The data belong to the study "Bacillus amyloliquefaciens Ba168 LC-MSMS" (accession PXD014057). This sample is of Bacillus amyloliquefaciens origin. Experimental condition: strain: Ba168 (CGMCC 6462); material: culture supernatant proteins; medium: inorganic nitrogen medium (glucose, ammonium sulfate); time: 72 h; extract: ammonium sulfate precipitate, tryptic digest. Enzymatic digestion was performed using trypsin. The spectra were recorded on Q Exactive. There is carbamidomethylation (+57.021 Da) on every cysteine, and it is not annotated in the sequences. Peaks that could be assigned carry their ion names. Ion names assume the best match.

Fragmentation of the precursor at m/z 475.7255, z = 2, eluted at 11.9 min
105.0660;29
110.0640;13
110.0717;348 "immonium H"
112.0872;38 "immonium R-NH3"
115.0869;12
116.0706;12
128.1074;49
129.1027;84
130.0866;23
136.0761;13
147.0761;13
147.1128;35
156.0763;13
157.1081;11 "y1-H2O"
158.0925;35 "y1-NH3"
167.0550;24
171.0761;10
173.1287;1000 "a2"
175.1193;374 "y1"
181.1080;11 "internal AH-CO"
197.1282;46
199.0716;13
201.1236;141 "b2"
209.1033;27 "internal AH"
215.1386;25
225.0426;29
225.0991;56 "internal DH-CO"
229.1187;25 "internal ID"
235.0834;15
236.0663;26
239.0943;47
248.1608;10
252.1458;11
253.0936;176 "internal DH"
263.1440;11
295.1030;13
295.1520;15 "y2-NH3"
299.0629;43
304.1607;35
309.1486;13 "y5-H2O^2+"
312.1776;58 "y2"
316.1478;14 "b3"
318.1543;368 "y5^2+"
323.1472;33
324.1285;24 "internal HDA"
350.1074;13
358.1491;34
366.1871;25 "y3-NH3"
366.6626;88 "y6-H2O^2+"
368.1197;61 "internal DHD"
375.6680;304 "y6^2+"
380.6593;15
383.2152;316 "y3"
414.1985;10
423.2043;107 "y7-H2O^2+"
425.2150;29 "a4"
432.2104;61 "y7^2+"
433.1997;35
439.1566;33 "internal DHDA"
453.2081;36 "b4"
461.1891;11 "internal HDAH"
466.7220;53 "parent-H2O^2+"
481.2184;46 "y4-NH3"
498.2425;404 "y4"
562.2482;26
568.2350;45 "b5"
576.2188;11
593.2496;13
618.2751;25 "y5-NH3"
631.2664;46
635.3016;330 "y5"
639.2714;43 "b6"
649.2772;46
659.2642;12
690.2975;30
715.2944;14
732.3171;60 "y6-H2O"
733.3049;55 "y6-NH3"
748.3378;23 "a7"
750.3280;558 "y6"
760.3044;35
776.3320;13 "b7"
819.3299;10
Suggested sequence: SIDHDAHR
Chance of being right: 0.99
Mods: none; Molecular formula: C38H59N15O14; Theoretical neutral mass: 949.4366 Da; Precursor mass error: -0.2 ppm; Intensity explained: 84%; Bond coverage: 7 of 7; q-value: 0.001; Species: Bacillus amyloliquefaciens